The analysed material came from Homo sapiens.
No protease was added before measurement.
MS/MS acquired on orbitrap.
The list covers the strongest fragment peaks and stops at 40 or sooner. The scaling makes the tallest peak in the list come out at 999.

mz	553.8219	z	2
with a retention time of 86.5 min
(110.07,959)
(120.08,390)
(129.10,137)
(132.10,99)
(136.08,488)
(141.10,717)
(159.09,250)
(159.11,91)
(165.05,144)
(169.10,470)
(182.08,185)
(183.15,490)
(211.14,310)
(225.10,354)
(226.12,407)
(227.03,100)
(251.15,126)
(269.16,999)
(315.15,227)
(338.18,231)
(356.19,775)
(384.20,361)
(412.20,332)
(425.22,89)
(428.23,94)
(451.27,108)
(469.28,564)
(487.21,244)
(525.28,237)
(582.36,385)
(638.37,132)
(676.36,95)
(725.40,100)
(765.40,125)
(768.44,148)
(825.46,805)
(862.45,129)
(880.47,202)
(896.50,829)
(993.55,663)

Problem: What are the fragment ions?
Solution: 110.07 (H immonium) | 132.10 (y1) | 141.10 (int. PA-CO) | 159.09 (W immonium) | 169.10 (int. PA) | 183.15 (a2) | 211.14 (b2) | 225.10 (int. SH) | 226.12 (int. PAG) | 251.15 (y2-H2O) | 269.16 (y2) | 315.15 (int. AGW) | 338.18 (y3-H2O) | 356.19 (y3) | 412.20 (int. PAGW) | 428.23 (int. AGWI) | 451.27 (y4-H2O) | 469.28 (y4) | 525.28 (b5) | 582.36 (y5) | 638.37 (b6) | 768.44 (y6) | 825.46 (y7) | 896.50 (y8) | 993.55 (y9)

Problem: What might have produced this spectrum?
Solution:
- LPAGWILSHL: 99%